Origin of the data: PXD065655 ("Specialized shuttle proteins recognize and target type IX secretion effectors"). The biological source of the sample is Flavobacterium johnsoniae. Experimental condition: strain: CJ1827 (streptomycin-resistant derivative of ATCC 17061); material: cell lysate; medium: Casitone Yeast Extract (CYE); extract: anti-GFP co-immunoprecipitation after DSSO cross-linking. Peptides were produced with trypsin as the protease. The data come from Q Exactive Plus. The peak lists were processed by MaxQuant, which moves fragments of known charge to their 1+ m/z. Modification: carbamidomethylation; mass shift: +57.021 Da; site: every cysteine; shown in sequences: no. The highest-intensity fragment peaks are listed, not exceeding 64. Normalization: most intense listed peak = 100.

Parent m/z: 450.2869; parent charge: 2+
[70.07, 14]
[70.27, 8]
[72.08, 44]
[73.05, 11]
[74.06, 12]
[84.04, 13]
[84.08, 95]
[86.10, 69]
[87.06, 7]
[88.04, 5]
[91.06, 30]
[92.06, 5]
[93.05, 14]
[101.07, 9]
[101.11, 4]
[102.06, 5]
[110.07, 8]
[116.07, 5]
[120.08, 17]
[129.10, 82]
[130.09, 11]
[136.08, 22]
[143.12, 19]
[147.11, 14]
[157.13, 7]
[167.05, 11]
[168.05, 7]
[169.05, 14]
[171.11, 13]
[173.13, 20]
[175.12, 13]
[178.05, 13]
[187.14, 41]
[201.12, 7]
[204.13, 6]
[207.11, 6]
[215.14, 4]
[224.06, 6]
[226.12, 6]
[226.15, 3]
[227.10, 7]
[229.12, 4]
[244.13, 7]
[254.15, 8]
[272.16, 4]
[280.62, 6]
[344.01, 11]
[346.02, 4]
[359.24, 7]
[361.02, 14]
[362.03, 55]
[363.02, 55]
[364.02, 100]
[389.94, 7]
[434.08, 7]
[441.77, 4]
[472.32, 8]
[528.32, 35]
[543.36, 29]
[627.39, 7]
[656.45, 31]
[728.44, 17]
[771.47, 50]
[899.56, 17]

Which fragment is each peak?
imm K-NH3 (84.08), imm L/I (86.10), imm D (88.04), a1 (101.11), y1 (175.12), b2-H2O (226.12), b2-NH3 (227.10), b2 (244.13), y3 (359.24), prec-NH3²⁺ (441.77), y4 (472.32), y5 (543.36), y6 (656.45), y7 (771.47), prec (899.56)

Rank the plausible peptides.
KDIALAIR
Conf.: very strong

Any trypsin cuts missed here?
It contains 1, located after K1.

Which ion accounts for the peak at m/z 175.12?
m/z 175.12, ion y1, the last residue (R), charge 1+.

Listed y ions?
y1, y3, y4, y5, y6 and y7.

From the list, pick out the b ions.
b2.